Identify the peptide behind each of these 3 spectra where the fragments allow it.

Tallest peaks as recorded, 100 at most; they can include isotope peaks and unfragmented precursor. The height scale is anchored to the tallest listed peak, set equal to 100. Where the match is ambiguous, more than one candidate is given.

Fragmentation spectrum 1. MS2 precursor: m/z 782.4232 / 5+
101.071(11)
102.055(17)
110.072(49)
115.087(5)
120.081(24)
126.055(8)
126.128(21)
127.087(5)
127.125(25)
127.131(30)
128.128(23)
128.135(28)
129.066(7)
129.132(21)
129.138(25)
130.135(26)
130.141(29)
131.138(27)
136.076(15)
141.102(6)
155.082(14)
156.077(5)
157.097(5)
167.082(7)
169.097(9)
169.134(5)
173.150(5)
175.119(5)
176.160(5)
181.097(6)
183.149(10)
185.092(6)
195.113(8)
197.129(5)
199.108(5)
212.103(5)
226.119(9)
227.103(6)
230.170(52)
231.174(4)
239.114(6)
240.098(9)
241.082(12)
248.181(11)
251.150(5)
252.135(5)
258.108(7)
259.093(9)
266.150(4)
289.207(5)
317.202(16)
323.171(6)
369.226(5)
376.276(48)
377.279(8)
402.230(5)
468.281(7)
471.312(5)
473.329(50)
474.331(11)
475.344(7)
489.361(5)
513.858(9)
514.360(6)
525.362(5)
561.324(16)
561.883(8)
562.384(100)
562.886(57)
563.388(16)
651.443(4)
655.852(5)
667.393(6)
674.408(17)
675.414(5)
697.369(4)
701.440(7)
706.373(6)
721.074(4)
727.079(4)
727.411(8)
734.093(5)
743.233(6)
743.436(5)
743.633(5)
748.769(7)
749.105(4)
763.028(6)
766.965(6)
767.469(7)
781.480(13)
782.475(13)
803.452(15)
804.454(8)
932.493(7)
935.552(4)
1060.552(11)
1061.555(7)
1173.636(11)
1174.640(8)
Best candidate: no peptide assigned

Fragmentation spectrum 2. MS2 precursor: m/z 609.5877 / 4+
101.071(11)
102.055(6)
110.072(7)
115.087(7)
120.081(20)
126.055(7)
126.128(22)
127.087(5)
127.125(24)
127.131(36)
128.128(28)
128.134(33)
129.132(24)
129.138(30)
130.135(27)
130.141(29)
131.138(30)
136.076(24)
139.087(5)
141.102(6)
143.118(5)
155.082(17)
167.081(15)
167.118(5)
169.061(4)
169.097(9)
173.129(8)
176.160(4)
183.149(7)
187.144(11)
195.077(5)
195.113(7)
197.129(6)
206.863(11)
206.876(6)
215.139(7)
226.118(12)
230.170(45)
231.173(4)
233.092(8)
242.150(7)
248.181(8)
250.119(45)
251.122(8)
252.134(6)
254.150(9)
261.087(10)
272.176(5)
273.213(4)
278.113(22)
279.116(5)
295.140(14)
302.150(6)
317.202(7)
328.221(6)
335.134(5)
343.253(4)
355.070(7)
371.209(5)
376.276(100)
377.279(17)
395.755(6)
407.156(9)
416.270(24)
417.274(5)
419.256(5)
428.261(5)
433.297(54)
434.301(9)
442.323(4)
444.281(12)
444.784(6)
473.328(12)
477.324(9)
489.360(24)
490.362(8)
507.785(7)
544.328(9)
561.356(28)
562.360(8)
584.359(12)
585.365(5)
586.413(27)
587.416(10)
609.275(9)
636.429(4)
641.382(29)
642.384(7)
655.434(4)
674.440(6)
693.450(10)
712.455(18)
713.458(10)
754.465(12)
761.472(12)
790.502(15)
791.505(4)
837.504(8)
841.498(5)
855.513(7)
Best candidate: [TMT6plex]-SVPAGLTLQSVS[Phospho]PQSLQGK[TMT6plex]
Probability: 75%
Also possible: [TMT6plex]-SVPAGLTLQS[Phospho]VSPQSLQGK[TMT6plex], probability 25%
The fragments leave the site open.
Assignments, taking the likeliest candidate:
376.276	y1
433.297	y2
561.356	y3
674.440	y4
761.472	y5
317.202	b1
416.270	b2
584.359	b4
641.382	b5
754.465	b6
855.513	b7
544.328	y3-NH3
837.504	b7-H2O
226.118	int(PAG)
242.150	int(AGL)
328.221	int(LTL)
101.071	immonium Q
230.170	whole tag
126.128	tag reporter
127.125	tag reporter
127.131	tag reporter
128.128	tag reporter
128.134	tag reporter
129.132	tag reporter
129.138	tag reporter
130.135	tag reporter
130.141	tag reporter
131.138	tag reporter
231.173	whole tag iso1
377.279	y1 iso1
417.274	b2 iso1
434.301	y2 iso1
562.360	y3 iso1
585.365	b4 iso1
642.384	b5 iso1

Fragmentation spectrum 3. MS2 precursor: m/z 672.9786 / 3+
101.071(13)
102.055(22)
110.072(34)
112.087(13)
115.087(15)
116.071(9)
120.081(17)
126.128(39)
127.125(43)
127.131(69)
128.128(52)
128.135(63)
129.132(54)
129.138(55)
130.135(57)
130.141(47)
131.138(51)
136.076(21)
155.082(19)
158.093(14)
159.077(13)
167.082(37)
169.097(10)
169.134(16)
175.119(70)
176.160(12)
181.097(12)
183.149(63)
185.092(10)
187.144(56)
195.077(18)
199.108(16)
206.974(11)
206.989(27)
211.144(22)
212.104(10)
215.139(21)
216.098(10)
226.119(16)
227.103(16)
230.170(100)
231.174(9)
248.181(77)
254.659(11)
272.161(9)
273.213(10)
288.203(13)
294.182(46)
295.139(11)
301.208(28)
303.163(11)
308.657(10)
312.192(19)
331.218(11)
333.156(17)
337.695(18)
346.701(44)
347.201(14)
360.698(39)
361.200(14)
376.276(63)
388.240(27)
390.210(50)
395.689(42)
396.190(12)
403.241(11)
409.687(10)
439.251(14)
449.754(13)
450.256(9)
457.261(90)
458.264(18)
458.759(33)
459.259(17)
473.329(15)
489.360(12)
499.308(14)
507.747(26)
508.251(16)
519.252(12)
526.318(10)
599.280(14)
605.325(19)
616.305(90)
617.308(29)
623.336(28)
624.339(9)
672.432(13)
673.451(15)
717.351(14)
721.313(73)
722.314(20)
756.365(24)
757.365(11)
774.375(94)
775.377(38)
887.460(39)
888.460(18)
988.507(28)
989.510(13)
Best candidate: [TMT6plex]-ASS[Phospho]PS[Phospho]PLTIGTPESQR
Probability: 95%
Also possible: none found
Mods: a TMT 6/10/11-plex tag on the N-terminus, phosphorylation on S3 and phosphorylation on S5; Formula: C76[13C]4H136N21[15N]O34P2
Assignments:
175.119	y1
390.210	y3
519.252	y4
616.305	y5
308.657	y5^2+
717.351	y6
774.375	y7
887.460	y8
988.507	y9
301.208	b1
388.240	b2
158.093	y1-NH3
599.280	y5-NH3
756.365	y7-H2O
457.261	b3-H3PO4
721.313	b5-H3PO4
273.213	a1
272.161	int(TIG)
294.182	int(PLT-H2O)
312.192	int(PLT)
101.071	immonium Q
102.055	immonium E
112.087	immonium R-NH3
230.170	whole tag
126.128	tag reporter
127.125	tag reporter
127.131	tag reporter
128.128	tag reporter
128.135	tag reporter
129.132	tag reporter
129.138	tag reporter
130.135	tag reporter
130.141	tag reporter
131.138	tag reporter
231.174	whole tag iso1
458.264	b3-H3PO4 iso1
617.308	y5 iso1
722.314	b5-H3PO4 iso1
757.365	y7-H2O iso1
775.377	y7 iso1
888.460	y8 iso1
989.510	y9 iso1

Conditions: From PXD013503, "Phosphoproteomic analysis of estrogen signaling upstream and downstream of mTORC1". The sample comes from Homo sapiens. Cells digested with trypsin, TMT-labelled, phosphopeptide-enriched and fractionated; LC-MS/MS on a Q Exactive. What were the spectra measured on? Q Exactive.